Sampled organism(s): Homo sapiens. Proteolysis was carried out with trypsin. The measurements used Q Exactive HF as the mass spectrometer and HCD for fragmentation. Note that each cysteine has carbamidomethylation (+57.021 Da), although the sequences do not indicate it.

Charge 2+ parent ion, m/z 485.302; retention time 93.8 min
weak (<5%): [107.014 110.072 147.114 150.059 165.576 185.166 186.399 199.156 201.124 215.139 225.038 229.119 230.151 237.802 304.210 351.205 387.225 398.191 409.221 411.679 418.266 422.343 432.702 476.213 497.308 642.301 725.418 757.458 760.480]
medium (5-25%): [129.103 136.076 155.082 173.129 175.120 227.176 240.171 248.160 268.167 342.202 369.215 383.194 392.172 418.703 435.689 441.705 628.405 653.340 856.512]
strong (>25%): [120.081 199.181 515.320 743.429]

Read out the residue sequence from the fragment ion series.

The neutral mass is 968.589 Da for the 2+ precursor at m/z 485.302.

Reading the y ions from the C-terminus, with water plus a proton (19.018) as the start:
y1 147.114: +128.096 = K
y2 248.160: +101.046 = T
y4 418.266: +170.106 = a gap, perhaps A + V, or G + L/I
y5 515.320: +97.054 = P
y6 628.405: +113.085 = L/I
y7 743.429: +115.024 = D
y8 856.512: +113.083 = L/I
From the last y ion to the whole peptide (MH+): 113.08 = L/I

b fragments, read from the N-terminus, starting with one proton (1.007):
b2 227.176: +226.169 = tentatively L/I + L/I
b3 342.202: +115.026 = D

Sequence with mass gaps: LLDLP<170.106>TK. Each L may be isoleucine.

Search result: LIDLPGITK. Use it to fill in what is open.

Gap 170.106 -> GI (170.106)
Its calculated mass is 968.591 Da, and the precursor gives 968.589.

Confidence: very high
Peak identities: y1-H2O 129.103; y1 147.114; internal PG 155.082; a2 199.181; y4-NH3++ 201.124; internal IT 215.139; b2 227.176; internal ID 229.119; y2-H2O 230.151; y2 248.160; internal LPG 268.167; b3 342.202; internal PGIT 369.215; internal DLPG 383.194; y4 418.266; y5-H2O 497.308; y5 515.320; y6 628.405; y7-H2O 725.418; y7 743.429; y8 856.512